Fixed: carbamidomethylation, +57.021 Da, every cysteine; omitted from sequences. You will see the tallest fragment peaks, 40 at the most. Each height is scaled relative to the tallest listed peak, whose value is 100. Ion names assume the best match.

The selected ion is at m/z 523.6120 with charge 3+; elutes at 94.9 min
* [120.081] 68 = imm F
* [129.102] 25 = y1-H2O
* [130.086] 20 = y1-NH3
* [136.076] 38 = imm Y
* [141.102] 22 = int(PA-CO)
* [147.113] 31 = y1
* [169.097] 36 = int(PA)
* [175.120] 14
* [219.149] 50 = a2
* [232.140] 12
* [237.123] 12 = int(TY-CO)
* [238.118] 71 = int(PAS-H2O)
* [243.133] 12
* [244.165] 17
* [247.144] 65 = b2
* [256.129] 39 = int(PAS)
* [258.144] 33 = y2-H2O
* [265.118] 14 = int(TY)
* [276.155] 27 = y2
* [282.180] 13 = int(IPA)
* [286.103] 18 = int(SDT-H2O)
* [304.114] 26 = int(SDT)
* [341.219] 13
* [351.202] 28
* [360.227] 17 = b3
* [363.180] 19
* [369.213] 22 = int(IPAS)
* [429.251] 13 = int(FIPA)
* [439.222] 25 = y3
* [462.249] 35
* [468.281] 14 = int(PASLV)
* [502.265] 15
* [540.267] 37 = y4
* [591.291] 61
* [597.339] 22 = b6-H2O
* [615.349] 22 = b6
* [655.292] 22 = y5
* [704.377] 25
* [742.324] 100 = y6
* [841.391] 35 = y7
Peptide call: VFIPASLVSDTYEK (0.99)
PTMs: none
Error: +0.5 ppm
Matched intensity: 79%
Cleavages seen: 10 of 13
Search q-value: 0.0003
Order not fixed by the main ion series: V1-F2, P4-S6

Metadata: Recorded for this sample: organism: human gut metagenome; material: feces. Cleaved with trypsin. Instrument = Q Exactive HF.